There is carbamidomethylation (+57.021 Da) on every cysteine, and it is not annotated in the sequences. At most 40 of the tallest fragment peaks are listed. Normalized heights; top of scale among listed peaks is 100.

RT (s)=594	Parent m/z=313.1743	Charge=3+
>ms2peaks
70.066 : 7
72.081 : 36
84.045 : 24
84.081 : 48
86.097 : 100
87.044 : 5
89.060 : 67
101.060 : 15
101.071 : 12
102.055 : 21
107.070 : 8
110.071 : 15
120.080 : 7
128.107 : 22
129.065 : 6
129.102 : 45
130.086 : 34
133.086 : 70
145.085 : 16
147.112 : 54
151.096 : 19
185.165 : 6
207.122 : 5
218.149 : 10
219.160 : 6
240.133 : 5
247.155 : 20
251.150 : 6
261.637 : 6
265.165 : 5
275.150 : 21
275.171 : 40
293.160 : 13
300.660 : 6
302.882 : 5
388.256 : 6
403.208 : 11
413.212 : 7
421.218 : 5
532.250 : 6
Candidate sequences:
#1 (ac)-LHQELGAK	high, 90%
Chemical formula: C41H68N12O13; Share of listed intensity explained: 61%; Cleavages seen: 6 of 7; From protein: Glycogen debranching enzyme (Agl, F8VPN4); Species: Mus musculus; Order not fixed by the main ion series: L1-H2
Assigned peaks: imm. E-H2O 84.045; imm. K-NH3 84.081; imm. L/I 86.097; imm. Q 101.071; imm. E 102.055; imm. H 110.071; a1 128.107; int(GA) 129.065; y1-H2O 129.102; y1-NH3 130.086; y1 147.112; y2 218.149; a2 265.165; b2-H2O 275.150; y3 275.171; b2 293.160; y4 388.256; b3-H2O 403.208; b3 421.218; b4-H2O 532.250

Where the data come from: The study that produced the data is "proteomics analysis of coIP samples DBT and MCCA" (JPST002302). The sample was obtained from Mus musculus. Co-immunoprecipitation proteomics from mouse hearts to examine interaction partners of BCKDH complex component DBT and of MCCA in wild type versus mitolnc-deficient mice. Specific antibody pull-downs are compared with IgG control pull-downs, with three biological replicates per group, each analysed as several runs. Sample conditions: treatment: IgG control pull-down. Proteins were subjected to digestion with trypsin. Run on Q Exactive, fragmented with HCD.